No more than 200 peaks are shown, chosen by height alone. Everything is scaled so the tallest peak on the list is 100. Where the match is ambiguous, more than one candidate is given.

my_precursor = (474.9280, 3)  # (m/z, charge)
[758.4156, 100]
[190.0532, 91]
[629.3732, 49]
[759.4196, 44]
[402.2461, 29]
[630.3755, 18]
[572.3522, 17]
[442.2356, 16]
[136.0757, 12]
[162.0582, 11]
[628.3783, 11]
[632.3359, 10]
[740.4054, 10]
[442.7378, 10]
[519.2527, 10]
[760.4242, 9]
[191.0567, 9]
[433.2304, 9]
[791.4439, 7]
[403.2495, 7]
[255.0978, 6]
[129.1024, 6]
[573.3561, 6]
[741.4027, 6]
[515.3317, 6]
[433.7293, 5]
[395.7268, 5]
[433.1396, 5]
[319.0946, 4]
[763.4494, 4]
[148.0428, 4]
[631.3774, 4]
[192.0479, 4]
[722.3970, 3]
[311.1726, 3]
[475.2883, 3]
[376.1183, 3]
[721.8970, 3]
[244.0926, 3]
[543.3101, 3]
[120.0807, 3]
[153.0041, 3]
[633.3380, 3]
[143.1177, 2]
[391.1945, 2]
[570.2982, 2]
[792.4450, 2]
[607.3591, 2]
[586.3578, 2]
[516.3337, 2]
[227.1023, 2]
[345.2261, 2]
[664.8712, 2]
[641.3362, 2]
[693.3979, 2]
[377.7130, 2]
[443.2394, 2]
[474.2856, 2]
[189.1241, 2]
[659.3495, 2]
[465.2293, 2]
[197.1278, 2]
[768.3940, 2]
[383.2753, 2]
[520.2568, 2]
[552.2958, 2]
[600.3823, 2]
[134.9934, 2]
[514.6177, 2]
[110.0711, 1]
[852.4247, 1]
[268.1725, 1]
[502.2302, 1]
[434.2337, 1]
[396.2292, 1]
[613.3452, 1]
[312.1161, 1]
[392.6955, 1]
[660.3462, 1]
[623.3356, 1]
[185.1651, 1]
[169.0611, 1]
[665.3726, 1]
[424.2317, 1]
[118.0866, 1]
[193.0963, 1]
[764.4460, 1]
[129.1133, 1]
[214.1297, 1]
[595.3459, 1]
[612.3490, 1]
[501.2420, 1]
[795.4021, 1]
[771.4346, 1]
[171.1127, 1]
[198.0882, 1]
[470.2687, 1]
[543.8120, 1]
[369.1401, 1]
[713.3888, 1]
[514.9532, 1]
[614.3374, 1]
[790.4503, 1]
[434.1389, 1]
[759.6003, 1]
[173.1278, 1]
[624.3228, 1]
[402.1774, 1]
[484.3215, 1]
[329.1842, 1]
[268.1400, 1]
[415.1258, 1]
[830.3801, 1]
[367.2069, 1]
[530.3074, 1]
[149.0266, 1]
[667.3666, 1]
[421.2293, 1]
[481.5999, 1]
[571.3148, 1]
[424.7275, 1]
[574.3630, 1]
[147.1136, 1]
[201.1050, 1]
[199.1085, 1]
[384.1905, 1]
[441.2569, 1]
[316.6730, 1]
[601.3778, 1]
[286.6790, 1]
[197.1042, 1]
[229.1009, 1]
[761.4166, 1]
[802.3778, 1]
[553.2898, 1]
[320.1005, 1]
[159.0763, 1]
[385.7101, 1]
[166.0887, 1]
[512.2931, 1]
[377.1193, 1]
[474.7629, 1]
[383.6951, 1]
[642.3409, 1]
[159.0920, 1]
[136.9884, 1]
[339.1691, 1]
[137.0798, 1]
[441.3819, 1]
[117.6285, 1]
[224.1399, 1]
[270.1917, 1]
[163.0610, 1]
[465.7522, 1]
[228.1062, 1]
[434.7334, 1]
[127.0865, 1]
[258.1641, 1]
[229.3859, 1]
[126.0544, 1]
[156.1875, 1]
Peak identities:
391.1945 y3
519.2527 y4
632.3359 y5
316.6730 y5^2
795.4021 y6
852.4247 y7
270.1917 b2
383.2753 b3
484.3215 b4
628.3783 b6
791.4439 b7
501.2420 y4-18
502.2302 y4-17
127.0865 b2-17^2
129.1133 a1
600.3823 a6
763.4494 a7
136.0757 imm. Y
137.0798 imm. Y isotope
520.2568 y4 isotope
633.3380 y5 isotope
764.4460 a7 isotope
792.4450 b7 isotope
Candidates:
1. RLLTSGYLQRES, 0.90
Formula: C61H103N19O20
Calculated monoisotopic mass: 1421.7627 Da
Intensity explained: 11%
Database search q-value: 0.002
Protein match: Ubiquitin thioesterase OTUB1 (OTUB1, Q96FW1)
Protein positions: 176-187
Organism: Homo sapiens
Observed mass: 1421.762 Da
Residues whose order the peaks leave open: R1-L2, R10-S12

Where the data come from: Species in the dataset: Escherichia coli and Homo sapiens. Recorded for this sample: strain: A549; material: cells. The peptides were not produced by a protease digestion step. Tandem mass spectra were obtained on Orbitrap Exploris 480 by means of HCD fragmentation.